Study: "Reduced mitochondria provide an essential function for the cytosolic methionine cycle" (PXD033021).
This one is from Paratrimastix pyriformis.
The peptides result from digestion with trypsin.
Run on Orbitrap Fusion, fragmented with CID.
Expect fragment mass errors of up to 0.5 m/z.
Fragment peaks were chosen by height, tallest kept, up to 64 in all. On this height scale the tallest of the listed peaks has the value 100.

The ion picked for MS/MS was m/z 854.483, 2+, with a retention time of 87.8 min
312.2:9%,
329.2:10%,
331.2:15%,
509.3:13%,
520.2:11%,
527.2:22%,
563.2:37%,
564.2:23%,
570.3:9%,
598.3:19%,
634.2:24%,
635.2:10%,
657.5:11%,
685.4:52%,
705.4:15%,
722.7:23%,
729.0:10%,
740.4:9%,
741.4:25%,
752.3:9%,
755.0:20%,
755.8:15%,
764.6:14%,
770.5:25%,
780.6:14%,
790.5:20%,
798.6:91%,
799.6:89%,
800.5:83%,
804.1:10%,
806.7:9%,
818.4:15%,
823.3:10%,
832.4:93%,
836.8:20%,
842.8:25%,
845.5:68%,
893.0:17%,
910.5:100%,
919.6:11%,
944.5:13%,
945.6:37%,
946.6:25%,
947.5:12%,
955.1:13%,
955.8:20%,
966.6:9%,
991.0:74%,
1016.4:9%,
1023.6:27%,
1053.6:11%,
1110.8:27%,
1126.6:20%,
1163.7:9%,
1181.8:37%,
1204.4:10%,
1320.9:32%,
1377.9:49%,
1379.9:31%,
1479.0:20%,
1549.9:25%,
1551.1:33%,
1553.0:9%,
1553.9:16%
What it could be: {"(tmt)-TGPLSLPASQPTPGR": "99%"}
Elemental formula: C72[13C]4H127N20[15N]O23; Intensity explained: 41%; From protein: Uncharacterized protein (PAPYR_4589, A0ABQ8UQA8); Location: 1332-1346; Organism: Paratrimastix pyriformis; Measured neutral mass: 1706.951 Da
What each peak is: 312.2 (y3-NH3), 329.2 (y3), 331.2 (b1), 509.3 (y5-H2O), 527.2 (y5), 598.3 (b4), 657.5 (a5), 685.4 (b5), 770.5 (a6), 780.6 (b6-H2O), 798.6 (b6), 845.5 (prec-H2O++), 910.5 (y9), 966.6 (b8), 1023.6 (y10), 1053.6 (b9), 1110.8 (y11), 1163.7 (b10-H2O), 1181.8 (b10), 1320.9 (y13), 1377.9 (y14), 1379.9 (b12)